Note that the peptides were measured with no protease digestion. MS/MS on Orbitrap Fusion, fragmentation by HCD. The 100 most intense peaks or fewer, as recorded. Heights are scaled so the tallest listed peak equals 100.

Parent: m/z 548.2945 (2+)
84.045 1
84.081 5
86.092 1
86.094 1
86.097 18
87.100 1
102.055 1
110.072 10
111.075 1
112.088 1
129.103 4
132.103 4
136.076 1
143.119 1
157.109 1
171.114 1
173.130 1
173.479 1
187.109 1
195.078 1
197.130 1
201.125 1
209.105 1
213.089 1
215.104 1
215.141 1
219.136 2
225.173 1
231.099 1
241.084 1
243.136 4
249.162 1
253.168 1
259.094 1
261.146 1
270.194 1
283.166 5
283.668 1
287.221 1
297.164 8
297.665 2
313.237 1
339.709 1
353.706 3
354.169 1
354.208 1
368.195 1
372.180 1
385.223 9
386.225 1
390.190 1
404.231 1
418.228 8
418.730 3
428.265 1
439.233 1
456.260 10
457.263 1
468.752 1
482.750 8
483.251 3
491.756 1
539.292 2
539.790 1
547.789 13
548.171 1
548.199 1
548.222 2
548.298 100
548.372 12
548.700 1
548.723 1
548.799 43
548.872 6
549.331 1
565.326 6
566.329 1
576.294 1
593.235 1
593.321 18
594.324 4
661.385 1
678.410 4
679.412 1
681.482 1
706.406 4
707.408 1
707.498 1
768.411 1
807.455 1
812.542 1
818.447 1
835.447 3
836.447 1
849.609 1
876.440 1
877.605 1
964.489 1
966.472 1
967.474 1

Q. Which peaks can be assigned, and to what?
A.
m/z 132.10: y1
m/z 261.15: y2
m/z 390.19: y3
m/z 270.19: b2
m/z 385.22: b3
m/z 456.26: b4
m/z 593.32: b5
m/z 297.16: b5++
m/z 706.41: b6
m/z 353.71: b6++
m/z 835.45: b7
m/z 418.23: b7++
m/z 964.49: b8
m/z 482.75: b8++
m/z 243.14: y2-H2O
m/z 372.18: y3-H2O
m/z 253.17: b2-NH3
m/z 368.20: b3-NH3
m/z 439.23: b4-NH3
m/z 576.29: b5-NH3
m/z 428.27: a4
m/z 565.33: a5
m/z 678.41: a6
m/z 807.46: a7
m/z 539.29: precursor-H2O++
m/z 548.30: precursor++
m/z 209.11: internal-AH
m/z 231.10: internal-EE-CO
m/z 241.08: internal-EE-H2O
m/z 259.09: internal-EE
m/z 84.05: imm. E-H2O
m/z 86.10: imm. L/I
m/z 102.06: imm. E
m/z 110.07: imm. H
m/z 112.09: imm. R-NH3
m/z 87.10: imm. L/I iso1
m/z 111.08: imm. H iso1
m/z 297.67: b5++ iso1
m/z 354.21: b6++ iso1
m/z 386.23: b3 iso1
m/z 418.73: b7++ iso1
m/z 457.26: b4 iso1
m/z 483.25: b8++ iso1
m/z 539.79: precursor-H2O++ iso1
m/z 566.33: a5 iso1
m/z 594.32: b5 iso1
m/z 679.41: a6 iso1
m/z 707.41: b6 iso1
m/z 836.45: b7 iso1

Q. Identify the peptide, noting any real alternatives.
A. RLDAHIEEL
Estimated confidence: confident, 99%

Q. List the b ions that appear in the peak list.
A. b2, b3, b4, b5, b6, b7 and b8.

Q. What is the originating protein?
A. Centrosomal protein of 63 kDa (CEP63, Q96MT8), residues 680 to 688.